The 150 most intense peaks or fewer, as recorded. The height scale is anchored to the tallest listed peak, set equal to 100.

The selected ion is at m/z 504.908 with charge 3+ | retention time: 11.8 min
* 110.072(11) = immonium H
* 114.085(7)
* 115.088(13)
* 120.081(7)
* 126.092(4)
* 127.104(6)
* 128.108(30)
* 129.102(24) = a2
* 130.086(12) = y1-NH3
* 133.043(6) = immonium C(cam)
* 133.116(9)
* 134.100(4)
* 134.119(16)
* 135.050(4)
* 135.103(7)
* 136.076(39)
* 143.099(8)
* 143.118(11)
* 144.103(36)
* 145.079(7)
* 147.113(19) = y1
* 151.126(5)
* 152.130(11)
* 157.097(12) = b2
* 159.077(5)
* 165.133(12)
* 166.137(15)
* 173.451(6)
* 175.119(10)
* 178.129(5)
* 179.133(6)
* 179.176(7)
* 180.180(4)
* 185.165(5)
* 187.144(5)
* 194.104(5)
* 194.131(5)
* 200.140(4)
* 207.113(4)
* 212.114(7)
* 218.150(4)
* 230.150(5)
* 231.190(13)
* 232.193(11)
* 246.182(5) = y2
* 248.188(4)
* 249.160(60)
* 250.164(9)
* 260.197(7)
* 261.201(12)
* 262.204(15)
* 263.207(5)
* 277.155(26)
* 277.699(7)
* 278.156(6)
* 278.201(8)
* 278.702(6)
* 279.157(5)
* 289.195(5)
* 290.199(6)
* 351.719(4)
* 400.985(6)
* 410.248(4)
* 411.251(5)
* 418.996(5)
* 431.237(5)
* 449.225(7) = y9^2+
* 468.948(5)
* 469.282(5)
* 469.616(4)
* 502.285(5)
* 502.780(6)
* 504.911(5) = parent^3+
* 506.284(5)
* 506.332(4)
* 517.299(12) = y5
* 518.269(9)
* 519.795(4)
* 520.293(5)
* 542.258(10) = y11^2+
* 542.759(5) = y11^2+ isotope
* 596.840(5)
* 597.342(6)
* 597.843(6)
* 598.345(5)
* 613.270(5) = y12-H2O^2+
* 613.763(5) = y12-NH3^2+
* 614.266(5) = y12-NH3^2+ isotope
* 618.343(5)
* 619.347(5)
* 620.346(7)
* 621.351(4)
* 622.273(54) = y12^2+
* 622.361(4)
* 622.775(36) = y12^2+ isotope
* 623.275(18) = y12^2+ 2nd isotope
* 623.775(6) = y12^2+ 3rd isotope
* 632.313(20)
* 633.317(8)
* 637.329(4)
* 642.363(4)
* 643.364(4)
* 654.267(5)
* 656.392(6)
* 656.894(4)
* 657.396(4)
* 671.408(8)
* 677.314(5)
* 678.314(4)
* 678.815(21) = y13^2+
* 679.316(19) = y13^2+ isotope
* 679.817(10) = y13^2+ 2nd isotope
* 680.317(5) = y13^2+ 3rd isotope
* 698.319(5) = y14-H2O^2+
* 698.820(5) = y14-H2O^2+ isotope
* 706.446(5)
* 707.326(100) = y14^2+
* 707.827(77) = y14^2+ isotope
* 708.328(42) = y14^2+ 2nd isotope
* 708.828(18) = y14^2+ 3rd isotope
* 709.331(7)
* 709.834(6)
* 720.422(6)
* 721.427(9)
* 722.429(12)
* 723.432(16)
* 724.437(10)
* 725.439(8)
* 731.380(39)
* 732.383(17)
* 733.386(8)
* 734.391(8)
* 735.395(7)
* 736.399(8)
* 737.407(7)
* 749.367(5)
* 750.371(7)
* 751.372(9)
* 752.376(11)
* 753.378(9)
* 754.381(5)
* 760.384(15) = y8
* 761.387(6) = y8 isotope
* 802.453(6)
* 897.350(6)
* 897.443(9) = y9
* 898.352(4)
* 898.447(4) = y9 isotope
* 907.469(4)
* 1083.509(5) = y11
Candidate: VGIC(cam)GEHGGEPSSVK (very strong, 99%)
Modifications: carbamidomethylation on C4
Formula: C62H101N19O23S
Explained intensity: 38%
Backbone bonds with an ion: 9 of 14
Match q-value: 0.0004
Order taken from the database: G5-E6, G8-E10, P11-S13

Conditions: Conditions of this sample: organism: mouse cecal microbiota; treatment: 100% U-13C glucose labelling; medium: deoxygenated M9 medium with 0.3 g/L sodium thioglycolate; setting: anaerobic incubation. The enzyme used for digestion was trypsin. Instrument: Orbitrap Fusion Lumos; fragmentation: HCD.